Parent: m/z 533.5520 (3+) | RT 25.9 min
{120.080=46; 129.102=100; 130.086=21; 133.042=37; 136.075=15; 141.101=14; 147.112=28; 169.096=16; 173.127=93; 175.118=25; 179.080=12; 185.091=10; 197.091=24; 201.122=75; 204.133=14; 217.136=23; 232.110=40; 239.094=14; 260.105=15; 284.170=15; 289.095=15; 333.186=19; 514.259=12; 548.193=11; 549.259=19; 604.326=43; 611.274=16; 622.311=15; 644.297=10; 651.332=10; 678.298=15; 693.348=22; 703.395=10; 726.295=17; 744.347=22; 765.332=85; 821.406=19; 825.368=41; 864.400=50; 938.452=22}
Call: C[+57.0215]VC[+57.0215]QFC[+57.0215]TETEHK
Match confidence: 99%
Modifications: carbamidomethylation on C1, carbamidomethylation on C3 and carbamidomethylation on C6
Error: +1.1 ppm
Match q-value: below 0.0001
Precursor neutral mass: 1597.634 Da
Order not shown by the fragments: C1-V2, C3-Q4, F5-C6, T7-E8, T9-E10
Marked peaks:
120.080 → imm F
129.102 → y1-H2O
130.086 → y1-NH3
133.042 → a1
147.112 → y1
232.110 → a2
260.105 → b2
284.170 → y2
514.259 → y4
548.193 → b4
744.347 → y6

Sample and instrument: Source organism: Sparus aurata. Sample details: material: skin mucus; treatment: hypoxia. Peptides were generated by digestion with trypsin. Instrument = Q Exactive.